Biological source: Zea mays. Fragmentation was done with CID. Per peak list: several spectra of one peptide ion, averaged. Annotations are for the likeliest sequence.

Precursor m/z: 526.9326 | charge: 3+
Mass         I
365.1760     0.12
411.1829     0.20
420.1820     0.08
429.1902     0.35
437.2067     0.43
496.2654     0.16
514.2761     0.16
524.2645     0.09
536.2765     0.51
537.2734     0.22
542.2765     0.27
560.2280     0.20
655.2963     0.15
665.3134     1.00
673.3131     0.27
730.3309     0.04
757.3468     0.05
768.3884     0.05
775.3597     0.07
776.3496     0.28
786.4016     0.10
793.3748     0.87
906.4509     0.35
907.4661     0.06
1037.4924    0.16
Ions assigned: 437.21 (y3 +FDR) | 536.28 (y4 +V) | 665.31 (y5 +E) | 793.37 (y6 +Q) | 906.45 (y7 +L) | 1037.49 (y8 +M) | 429.19 (b4) | 542.28 (b5 +I) | 673.31 (b6 +M) | 786.40 (b7 +L) | 420.18 (y3-17) | 775.36 (y6-18) | 776.35 (y6-17) | 411.18 (b4-18) | 524.26 (b5-18) | 655.30 (b6-18) | 768.39 (b7-18) | 514.28 (a5) | 537.27 (y4 isotope) | 907.47 (y7 isotope)
Likeliest peptide: EIADIMLQEVFDR [confident]
Modified residues: none; Molecular formula: C69H111N17O23S; Calculated monoisotopic mass: 1577.7759 Da; Share of listed intensity explained: 91%